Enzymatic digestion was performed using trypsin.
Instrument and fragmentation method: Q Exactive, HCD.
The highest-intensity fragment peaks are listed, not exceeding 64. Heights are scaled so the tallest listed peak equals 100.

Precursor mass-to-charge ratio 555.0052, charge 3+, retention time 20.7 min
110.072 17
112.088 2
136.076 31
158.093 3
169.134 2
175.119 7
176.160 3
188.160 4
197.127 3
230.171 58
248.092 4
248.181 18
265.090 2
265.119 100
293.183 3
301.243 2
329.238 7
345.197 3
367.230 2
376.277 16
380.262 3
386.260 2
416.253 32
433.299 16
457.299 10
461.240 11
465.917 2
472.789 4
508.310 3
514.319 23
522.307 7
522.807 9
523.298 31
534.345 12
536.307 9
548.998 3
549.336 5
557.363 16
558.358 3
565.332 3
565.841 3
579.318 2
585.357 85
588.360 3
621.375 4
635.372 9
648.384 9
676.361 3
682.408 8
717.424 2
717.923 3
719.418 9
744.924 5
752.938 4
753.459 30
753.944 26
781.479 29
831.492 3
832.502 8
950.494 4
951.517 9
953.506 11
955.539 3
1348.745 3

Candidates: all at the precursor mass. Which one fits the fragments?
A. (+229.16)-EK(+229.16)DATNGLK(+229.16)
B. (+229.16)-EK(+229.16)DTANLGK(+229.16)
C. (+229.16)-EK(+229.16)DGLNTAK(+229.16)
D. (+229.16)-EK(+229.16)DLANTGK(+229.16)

It's D: (+229.16)-EK(+229.16)DLANTGK(+229.16). Looking at matched b and y ions, we get 4 for A, 5 for B, 4 for C and 11 for D.

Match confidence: confident
Assigned peaks:
230.171 whole tag
416.253 b3²⁺
376.277 y1
433.299 y2
534.345 y3
635.372 b8-H2O²⁺
719.418 y5
648.384 y4
832.502 y6
549.336 p-NH3³⁺
472.789 b4²⁺
831.492 b3
548.998 p-H2O³⁺
508.310 b5²⁺
565.332 b6²⁺